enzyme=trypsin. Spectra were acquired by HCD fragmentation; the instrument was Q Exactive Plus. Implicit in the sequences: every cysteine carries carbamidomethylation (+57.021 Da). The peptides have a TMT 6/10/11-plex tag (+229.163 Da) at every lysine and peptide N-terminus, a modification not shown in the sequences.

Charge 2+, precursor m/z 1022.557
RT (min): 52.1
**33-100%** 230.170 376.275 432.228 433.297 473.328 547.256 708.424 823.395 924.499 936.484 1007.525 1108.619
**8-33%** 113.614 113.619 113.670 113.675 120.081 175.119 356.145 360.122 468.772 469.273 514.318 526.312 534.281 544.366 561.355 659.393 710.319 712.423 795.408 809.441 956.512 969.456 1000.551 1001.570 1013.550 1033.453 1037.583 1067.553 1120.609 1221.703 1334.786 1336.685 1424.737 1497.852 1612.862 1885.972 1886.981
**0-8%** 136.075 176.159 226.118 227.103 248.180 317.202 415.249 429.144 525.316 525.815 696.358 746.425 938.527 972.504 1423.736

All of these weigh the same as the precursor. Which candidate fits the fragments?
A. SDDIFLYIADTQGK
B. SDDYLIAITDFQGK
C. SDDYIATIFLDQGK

B, sequence SDDYLIAITDFQGK. How many b and y ions does each candidate match? 8 for A, 19 for B and 13 for C.

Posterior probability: 0.99
Annotated peaks:
- y1, 376.275
- y2, 433.297
- y3, 561.355
- y4, 708.424
- y6, 924.499
- y7, 1037.583
- y8, 1108.619
- y9, 1221.703
- y10, 1334.786
- y11, 1497.852
- b1, 317.202
- b2, 432.228
- b3, 547.256
- b4, 710.319
- b5, 823.395
- b6, 936.484
- b7, 1007.525
- b8, 1120.609
- b10, 1336.685
- a5, 795.408
- parent-H2O 2+, 1013.550
- imm(F), 120.081
- imm(Y), 136.075
- tag ion, 230.170
Probable second peptide in the scan: ANVPTPEELLNIDYSM(ox)PQQGWM(ox)DR, 3+, precursor 1022.49. Ions: y1 175.119, b2 415.249, b3 514.318, b5 712.423, y8 1033.453, b8 1067.553, b15 1885.972